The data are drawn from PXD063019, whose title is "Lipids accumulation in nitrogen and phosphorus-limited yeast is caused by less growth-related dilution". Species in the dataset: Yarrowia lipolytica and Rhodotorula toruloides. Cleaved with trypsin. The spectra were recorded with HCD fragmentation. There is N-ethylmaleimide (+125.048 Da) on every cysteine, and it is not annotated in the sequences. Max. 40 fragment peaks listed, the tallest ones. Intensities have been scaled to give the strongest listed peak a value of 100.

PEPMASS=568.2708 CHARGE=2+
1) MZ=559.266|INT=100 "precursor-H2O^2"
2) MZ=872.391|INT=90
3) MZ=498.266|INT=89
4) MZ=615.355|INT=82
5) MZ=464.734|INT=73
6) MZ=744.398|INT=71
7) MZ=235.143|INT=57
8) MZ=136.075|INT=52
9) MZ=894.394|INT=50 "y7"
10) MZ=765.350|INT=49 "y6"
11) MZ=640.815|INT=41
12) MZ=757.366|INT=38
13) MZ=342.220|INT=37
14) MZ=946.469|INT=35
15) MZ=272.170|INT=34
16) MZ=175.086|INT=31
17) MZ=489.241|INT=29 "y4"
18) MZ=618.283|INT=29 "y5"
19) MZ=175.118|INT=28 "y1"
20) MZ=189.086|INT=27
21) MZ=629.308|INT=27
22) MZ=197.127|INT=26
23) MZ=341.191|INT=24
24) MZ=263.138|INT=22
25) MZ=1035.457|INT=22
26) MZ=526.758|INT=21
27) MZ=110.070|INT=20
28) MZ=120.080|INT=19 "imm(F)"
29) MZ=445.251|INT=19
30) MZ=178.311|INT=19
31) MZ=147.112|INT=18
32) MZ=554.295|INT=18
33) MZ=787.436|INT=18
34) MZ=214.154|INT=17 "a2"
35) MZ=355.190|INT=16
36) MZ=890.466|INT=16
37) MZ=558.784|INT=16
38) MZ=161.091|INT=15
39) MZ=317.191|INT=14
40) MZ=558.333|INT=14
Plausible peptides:
#1 QLEFEDQAR [0.95]
Elemental formula: C48H74N14O18
Calculated mass: 1134.5306 Da
Mass error: -3.1 ppm
Intensity explained: 23%
Bonds covered: 5 of 8
Precursor neutral mass: 1134.527 Da